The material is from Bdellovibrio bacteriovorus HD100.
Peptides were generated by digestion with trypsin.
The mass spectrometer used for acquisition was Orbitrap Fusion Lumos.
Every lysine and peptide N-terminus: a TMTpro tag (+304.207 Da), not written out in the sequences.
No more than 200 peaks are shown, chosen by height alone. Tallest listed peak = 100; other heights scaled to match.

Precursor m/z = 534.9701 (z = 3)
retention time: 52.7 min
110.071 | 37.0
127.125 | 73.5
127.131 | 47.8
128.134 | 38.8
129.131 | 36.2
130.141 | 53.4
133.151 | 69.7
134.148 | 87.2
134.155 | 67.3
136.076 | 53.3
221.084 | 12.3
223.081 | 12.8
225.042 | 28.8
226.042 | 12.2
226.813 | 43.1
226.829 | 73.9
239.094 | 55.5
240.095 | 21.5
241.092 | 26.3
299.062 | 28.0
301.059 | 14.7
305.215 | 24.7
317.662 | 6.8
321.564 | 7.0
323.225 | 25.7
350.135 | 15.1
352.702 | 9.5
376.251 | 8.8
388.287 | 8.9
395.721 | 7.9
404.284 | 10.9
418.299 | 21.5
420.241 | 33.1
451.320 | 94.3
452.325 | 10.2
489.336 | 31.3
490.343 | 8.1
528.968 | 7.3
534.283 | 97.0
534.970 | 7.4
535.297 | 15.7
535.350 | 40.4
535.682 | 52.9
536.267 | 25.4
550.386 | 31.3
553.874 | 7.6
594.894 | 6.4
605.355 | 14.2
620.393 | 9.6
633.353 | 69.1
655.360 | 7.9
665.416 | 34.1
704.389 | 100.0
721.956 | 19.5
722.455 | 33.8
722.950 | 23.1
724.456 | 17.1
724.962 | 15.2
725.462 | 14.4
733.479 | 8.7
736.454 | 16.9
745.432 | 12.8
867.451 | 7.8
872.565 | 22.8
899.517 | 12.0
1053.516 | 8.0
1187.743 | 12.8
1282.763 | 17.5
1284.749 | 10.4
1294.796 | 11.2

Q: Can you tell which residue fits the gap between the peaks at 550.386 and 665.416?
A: For a gap of 115.030, the match is aspartate (D), with residue mass 115.027.

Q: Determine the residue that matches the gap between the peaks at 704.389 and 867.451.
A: Difference 163.062, in line with tyrosine (Y) (residue mass 163.063).

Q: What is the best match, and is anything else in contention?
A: DNVAYADVK [99%]

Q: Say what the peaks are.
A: 127.13 is reporter ion | 127.13 is reporter ion | 128.13 is reporter ion | 129.13 is reporter ion | 130.14 is reporter ion | 133.15 is reporter ion | 134.15 is reporter ion | 134.16 is reporter ion | 136.08 is immonium Y | 305.22 is whole tag | 350.14 is internal-YAD | 420.24 is b1 | 451.32 is y1 | 452.33 is y1 iso1 | 528.97 is parent-18(3+) | 534.97 is parent(3+) | 550.39 is y2 | 605.36 is a3 | 633.35 is b3 | 665.42 is y3 | 704.39 is b4 | 736.45 is y4 | 867.45 is b5 | 899.52 is y5 | 1053.52 is b7
Likely co-fragmented peptide: ITTLPPAKR/3 at m/z 535.68, with 620.39 is b3 | 733.48 is b4 | 872.57 is y5 | 1187.74 is y8